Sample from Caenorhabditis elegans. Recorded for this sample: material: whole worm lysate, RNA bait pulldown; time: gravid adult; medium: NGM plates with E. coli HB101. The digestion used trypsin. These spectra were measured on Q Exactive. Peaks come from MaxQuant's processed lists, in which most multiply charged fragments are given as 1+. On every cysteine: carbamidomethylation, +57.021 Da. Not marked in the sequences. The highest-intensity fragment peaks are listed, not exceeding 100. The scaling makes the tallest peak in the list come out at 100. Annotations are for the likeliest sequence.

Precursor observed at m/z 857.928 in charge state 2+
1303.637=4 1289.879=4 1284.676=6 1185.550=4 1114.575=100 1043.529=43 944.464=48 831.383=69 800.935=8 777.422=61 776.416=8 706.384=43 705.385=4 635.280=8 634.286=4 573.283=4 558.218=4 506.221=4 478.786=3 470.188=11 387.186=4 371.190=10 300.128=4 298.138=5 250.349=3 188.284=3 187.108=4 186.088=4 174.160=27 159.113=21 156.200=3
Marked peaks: 506.221 = y4+, 831.383 = y7+, 944.464 = y8+, 1043.529 = y9+, 1114.575 = y10+, 1284.676 = y12+, 187.108 = b2+, 298.138 = b3-H2O+, 470.188 = b5-H2O+, 159.113 = a2+
Best hit: SVEDGIAVLPVEDSER
Confidence: probable, 90%
Alternative assignments: none found
Cleavages seen: 7 of 15
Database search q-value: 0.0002
Protein: Nuclear anchorage protein 1 (anc-1, Q9N4M4)
Location: 2261-2276
Taxon: Caenorhabditis elegans
Observed mass: 1713.841 Da
Order not shown by the fragments: S1-V2, E3-D4, G5-I6, P10-E12, D13-R16